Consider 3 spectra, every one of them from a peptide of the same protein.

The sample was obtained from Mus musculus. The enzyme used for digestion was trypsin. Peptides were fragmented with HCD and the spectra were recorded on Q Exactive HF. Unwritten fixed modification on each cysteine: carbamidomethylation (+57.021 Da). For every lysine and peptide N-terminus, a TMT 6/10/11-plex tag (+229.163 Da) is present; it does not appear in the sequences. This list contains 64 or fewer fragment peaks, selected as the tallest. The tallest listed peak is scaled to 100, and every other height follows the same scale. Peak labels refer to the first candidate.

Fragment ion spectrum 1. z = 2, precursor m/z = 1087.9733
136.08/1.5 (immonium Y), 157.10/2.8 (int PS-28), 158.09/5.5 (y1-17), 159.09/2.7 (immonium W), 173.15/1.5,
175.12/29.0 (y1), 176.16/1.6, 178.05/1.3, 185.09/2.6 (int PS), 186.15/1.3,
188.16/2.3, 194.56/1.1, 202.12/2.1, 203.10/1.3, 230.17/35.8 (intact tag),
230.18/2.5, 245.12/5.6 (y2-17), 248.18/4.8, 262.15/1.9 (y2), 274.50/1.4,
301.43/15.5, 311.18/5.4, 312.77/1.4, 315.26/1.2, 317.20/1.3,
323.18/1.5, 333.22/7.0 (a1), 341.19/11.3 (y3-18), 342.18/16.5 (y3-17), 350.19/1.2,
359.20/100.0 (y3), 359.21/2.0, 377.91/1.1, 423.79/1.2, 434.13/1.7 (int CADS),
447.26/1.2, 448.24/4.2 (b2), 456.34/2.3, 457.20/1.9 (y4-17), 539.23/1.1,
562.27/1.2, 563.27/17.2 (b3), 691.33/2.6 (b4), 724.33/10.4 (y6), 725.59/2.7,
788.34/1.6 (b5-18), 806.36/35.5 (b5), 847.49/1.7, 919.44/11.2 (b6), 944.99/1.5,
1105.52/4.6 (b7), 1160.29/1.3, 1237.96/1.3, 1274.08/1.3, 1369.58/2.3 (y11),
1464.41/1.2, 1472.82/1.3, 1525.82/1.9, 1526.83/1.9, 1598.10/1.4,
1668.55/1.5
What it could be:
1) MSDQDLWCADSYDPSR [confident]

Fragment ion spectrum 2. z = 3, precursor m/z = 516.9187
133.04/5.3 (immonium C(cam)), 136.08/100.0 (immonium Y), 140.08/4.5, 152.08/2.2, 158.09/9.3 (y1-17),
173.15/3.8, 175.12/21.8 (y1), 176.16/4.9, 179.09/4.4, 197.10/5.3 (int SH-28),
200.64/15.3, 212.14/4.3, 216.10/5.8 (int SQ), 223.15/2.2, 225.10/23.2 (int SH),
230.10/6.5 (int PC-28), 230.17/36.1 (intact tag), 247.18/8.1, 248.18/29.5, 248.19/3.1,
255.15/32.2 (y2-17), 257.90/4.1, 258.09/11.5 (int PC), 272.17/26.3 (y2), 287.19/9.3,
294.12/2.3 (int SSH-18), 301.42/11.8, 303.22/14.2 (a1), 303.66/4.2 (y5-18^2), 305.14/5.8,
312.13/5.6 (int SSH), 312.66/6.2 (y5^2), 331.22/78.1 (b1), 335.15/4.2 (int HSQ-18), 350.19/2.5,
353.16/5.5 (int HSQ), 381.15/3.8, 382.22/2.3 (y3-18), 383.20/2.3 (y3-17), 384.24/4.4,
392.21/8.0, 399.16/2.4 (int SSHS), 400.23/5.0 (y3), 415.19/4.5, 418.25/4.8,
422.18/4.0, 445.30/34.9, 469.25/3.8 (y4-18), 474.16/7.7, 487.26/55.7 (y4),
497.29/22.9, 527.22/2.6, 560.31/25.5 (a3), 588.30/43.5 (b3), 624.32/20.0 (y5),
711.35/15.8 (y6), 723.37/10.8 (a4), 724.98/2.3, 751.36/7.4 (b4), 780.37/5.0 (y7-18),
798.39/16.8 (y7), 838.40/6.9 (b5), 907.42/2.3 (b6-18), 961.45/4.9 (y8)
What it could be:
1) TPCYSSHSQPR [confident]

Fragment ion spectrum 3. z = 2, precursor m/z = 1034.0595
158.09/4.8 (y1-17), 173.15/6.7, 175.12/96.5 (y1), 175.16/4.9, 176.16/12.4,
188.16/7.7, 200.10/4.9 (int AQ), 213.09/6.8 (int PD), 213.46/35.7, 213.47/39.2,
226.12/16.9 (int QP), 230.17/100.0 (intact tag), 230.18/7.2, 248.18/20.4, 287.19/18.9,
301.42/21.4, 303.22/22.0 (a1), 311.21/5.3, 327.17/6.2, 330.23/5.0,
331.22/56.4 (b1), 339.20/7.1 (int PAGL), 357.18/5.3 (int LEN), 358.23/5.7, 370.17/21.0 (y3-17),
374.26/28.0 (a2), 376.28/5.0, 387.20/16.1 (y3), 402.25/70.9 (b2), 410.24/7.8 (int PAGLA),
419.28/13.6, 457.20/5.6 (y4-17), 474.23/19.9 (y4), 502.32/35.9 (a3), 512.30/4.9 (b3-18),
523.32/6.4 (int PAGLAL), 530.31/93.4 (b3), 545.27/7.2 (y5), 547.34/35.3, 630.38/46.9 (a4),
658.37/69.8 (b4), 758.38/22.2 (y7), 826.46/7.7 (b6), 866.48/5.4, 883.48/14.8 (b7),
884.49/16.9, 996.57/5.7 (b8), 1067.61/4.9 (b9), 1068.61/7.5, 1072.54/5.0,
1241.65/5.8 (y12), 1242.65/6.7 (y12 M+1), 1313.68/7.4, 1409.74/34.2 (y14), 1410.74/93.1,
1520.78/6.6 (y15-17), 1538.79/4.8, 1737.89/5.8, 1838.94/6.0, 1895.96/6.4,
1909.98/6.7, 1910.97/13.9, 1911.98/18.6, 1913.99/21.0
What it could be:
1) TAQQPAGLALENVASPDR [confident]

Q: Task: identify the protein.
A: Junctional cadherin 5-associated protein (Jcad, Q5DTX6).

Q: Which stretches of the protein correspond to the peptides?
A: TPCYSSHSQPR (293-303), TAQQPAGLALENVASPDR (874-891), MSDQDLWCADSYDPSR (1301-1316).

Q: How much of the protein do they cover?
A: 45 of 1320 residues (3%).